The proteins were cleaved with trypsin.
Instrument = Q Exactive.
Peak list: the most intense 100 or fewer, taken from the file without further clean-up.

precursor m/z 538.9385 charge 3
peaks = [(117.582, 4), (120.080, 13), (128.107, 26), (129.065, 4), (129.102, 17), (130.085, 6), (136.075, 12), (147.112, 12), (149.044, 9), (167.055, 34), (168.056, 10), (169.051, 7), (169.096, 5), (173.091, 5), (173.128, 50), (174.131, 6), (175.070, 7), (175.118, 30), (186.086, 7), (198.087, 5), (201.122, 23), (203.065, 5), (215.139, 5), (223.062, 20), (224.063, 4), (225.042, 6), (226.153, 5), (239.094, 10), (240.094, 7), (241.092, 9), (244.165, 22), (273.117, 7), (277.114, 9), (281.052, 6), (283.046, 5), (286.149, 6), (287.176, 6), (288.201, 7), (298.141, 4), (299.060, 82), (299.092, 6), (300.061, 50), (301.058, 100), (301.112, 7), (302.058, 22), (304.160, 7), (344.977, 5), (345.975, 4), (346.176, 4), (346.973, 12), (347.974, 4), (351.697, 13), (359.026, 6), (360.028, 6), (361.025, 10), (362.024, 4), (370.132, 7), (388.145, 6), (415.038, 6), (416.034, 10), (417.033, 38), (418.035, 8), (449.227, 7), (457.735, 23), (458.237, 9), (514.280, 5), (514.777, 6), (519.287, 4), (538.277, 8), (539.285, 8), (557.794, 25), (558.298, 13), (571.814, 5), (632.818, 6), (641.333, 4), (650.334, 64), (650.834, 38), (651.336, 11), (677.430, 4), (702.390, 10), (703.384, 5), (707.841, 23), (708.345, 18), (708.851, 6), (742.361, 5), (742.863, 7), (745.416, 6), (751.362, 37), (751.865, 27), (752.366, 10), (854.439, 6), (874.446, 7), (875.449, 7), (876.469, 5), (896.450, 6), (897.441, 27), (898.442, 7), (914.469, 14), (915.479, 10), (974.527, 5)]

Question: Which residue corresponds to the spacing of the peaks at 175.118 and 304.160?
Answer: The residue mass of glutamate (E) is 129.043, which matches the gap of 129.042.

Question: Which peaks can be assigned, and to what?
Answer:
175.118	y1 +R
304.160	y2 +E
287.176	y4++ +LR
702.390	y5 +E
351.697	y5++
914.469	y7 +PD
457.735	y7++
514.280	y8++ +L
557.794	y9++ +S
650.334	y11++ +GQ
707.841	y12++ +D
751.362	y13++ +S
201.122	b2 +IS
286.149	y2-H2O
896.450	y7-H2O
897.441	y7-NH3
449.227	y7-NH3++
641.333	y11-H2O++
742.361	y13-H2O++
298.141	b3-H2O
173.128	a2
273.117	GQS internal
301.112	DGQ internal
388.145	SDGQ internal
174.131	a2 isotope
458.237	y7++ isotope
558.298	y9++ isotope
650.834	y11++ isotope
651.336	y11++ 2nd isotope
708.345	y12++ isotope
708.851	y12++ 2nd isotope
742.863	y13-H2O++ isotope
751.865	y13++ isotope
752.366	y13++ 2nd isotope
898.442	y7-NH3 isotope
915.479	y7 isotope

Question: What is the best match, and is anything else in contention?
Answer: ISDGQSLPDELRER [near certain]